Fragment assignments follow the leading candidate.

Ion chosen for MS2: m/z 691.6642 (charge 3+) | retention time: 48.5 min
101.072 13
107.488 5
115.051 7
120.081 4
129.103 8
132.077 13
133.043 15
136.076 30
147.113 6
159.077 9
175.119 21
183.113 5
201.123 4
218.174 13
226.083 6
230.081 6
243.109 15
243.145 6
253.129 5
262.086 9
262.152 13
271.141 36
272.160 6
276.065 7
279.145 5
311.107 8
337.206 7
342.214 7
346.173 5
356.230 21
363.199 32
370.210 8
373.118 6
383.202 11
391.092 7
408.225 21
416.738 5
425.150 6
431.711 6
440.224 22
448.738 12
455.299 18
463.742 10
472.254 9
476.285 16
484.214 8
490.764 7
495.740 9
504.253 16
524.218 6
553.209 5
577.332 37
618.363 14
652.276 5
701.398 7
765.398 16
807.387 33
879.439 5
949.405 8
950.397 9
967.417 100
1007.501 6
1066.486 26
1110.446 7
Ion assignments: y1 (175.119), y2 (262.152), y3 (363.199), y4 (476.285), y5 (577.332), y7 (807.387), y8 (967.417), y8(2+) (484.214), y9 (1066.486), b2 (356.230), b3 (455.299), b4 (618.363), b5 (765.398), b5(2+) (383.202), b6 (879.439), b6(2+) (440.224), b7 (1007.501), b7(2+) (504.253), y3-17 (346.173), y8-18 (949.405), y8-17 (950.397), b5-64 (701.398), b6-17(2+) (431.711), b7-17(2+) (495.740), NQ internal (243.109), M[+15.9949]N internal (262.086), C[+57.0215]D internal (276.065), YM[+15.9949] internal (311.107), K[+114.0429]V internal (342.214), C[+57.0215]DD internal (391.092), YM[+15.9949]N internal (425.150), VYM[+15.9949]N internal (524.218), YM[+15.9949]NQ internal (553.209), Imm-Q (101.072), Imm-C(cam) (133.043), Imm-Y (136.076)
Top candidate: LK[+114.0429]VYM[+15.9949]NQVC[+57.0215]DDTITSR (prob. 99%)
Modifications: a diglycine remnant of ubiquitin on K2, oxidation on M5 and carbamidomethylation on C9; Elemental formula: C85H141N25O31S2; Error: +2.0 ppm; Matched intensity: 71%; Protein match: Armadillo repeat-containing X-linked protein 3 (ARMCX3, Q9UH62); Protein's organism: Homo sapiens; Residues the ladder does not order: L1-K2

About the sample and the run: Taxonomy: Homo sapiens. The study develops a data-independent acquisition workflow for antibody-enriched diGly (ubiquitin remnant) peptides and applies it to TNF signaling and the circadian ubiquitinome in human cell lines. Sample details: strain: U2OS; material: cells; treatment: MG132 (proteasome inhibitor); dose: 10 µM; time: 4 h; medium: DMEM with 10% fetal bovine serum; extract: diGly (K-ε-GG) antibody enrichment; fraction: pool P1. Protein cleavage by trypsin. Setup: Q Exactive, HCD.